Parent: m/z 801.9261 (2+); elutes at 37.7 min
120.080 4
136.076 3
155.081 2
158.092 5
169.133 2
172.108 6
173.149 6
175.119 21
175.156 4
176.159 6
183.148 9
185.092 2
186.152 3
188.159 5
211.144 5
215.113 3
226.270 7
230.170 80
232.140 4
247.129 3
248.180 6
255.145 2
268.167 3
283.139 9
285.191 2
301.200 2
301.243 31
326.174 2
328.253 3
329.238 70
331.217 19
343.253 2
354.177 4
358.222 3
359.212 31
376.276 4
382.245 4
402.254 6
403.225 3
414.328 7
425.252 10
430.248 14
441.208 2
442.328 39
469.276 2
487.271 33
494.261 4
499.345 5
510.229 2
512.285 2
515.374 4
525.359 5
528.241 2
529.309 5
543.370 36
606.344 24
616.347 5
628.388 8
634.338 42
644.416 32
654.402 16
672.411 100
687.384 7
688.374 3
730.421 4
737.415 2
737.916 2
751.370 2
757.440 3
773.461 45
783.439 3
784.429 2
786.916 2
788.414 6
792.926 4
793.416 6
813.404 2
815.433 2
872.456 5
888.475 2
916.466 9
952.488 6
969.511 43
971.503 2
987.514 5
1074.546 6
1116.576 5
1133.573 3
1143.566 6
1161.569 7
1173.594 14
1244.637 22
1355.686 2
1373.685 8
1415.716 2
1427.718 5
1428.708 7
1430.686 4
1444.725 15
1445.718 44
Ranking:
* (+229.16)-EAGFPGQASSPLGR - 99%
Modifications: a TMT 6/10/11-plex tag on the N-terminus; Molecular formula: C67[13C]4H112N19[15N]O22; Error: +0.7 ppm; Cleavages seen: 12 of 13; Neutral mass: 1601.838 Da; Residues the ladder does not order: P11-L12
Fragment matches:
- 120.080: imm(F)
- 158.092: y1-NH3
- 175.119: y1
- 215.113: y2-NH3
- 230.170: whole tag
- 232.140: y2
- 268.167: int(PLG)
- 283.139: int(PGQ)
- 331.217: a1
- 354.177: int(PGQA)
- 359.212: b1
- 402.254: a2
- 425.252: y4-NH3
- 430.248: b2
- 441.208: int(PGQAS)
- 487.271: b3
- 512.285: y5-NH3
- 528.241: int(PGQASS)
- 529.309: y5
- 606.344: a4
- 616.347: y6
- 634.338: b4
- 687.384: y7
- 788.414: b6
- 792.926: prec-H2O²⁺
- 793.416: prec-NH3²⁺
- 815.433: y8
- 872.456: y9
- 888.475: a7
- 916.466: b7
- 952.488: y10-NH3
- 969.511: y10
- 987.514: b8
- 1074.546: b9
- 1116.576: y11
- 1133.573: a10
- 1143.566: b10-H2O
- 1161.569: b10
- 1173.594: y12
- 1244.637: y13

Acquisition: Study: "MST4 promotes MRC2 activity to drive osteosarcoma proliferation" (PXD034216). Sample from Homo sapiens. Sample conditions: strain: SaOS-2; material: osteosarcoma cells; tmt mix: MST4 overexpression and empty vector control, three replicates each. Cleaved with trypsin. Note that the data were acquired on Orbitrap Fusion with HCD fragmentation.